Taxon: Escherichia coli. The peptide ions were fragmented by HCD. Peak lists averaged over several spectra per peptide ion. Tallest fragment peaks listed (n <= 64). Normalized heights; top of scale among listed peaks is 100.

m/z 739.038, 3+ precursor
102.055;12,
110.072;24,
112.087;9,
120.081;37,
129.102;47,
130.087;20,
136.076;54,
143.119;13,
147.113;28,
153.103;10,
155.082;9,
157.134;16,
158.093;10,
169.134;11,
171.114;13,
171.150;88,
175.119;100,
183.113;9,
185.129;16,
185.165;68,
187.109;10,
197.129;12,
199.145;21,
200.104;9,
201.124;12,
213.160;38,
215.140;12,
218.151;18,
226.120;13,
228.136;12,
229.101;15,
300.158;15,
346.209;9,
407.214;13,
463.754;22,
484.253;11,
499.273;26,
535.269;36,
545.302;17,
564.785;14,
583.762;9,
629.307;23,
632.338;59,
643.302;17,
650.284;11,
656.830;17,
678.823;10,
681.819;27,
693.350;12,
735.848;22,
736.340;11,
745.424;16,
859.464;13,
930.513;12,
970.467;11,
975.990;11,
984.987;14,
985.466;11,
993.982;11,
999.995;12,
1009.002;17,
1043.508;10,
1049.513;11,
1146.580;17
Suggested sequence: VVSSGLFLIDSEANISGALER with a potassium ion in place of a proton (+37.956 Da) (unlocalised)
Confidence: 0.90
Labelled peaks: 175.12 -> y(1) | 545.30 -> y(5) | 632.34 -> y(6) | 745.42 -> y(7) | 859.46 -> y(8) | 930.51 -> y(9) | 1146.58 -> y(11) | 650.28 -> y(12)²⁺ | 1009.00 -> y(19)²⁺ | 199.15 -> b(2) | 158.09 -> y(1)-NH3 | 564.79 -> y(11)-H2O²⁺ | 1000.00 -> y(19)-H2O²⁺ | 1049.51 -> y(20)-H2O²⁺ | 171.15 -> a(2) | 102.06 -> E immonium | 112.09 -> R-NH3 immonium | 120.08 -> F immonium